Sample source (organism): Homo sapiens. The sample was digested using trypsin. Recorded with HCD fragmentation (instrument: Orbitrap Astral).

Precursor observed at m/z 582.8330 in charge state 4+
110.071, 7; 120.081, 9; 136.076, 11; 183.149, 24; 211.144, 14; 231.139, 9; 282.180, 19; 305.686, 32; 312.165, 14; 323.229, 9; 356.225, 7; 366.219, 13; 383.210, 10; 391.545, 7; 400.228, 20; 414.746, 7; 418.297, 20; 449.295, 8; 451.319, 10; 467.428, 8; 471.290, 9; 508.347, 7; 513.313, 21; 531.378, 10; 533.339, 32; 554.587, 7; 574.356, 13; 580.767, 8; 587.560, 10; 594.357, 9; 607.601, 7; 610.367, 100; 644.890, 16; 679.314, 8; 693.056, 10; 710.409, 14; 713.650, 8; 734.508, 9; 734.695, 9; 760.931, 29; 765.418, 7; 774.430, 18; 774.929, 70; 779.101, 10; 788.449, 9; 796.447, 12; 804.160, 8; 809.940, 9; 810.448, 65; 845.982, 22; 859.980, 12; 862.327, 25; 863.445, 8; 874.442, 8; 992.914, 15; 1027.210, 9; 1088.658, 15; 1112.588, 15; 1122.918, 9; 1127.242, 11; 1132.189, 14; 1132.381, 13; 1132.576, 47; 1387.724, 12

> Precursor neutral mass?
2327.303 Da [(m/z − 1.00728) × 4].

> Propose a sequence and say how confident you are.
(tmtpro)-ILIYNRPNMEAVPLAPGR
P(correct): 0.99

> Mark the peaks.
y4 = 400.228, y5 = 513.313, y6 = 610.367, y6^2 = 305.686, b1 = 418.297, b2 = 531.378, b8^2 = 644.890, b9^2 = 710.409, b10^2 = 774.929, b11^2 = 810.448, b12^2 = 859.980, y3-NH3 = 312.165, internal PLA = 282.180, immonium Y = 136.076

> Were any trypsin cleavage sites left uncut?
Zero.

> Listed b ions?
b1, b2, b8, b9, b10, b11 and b12.

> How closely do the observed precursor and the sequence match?
Computed m/z 582.8350, giving -3.4 ppm error.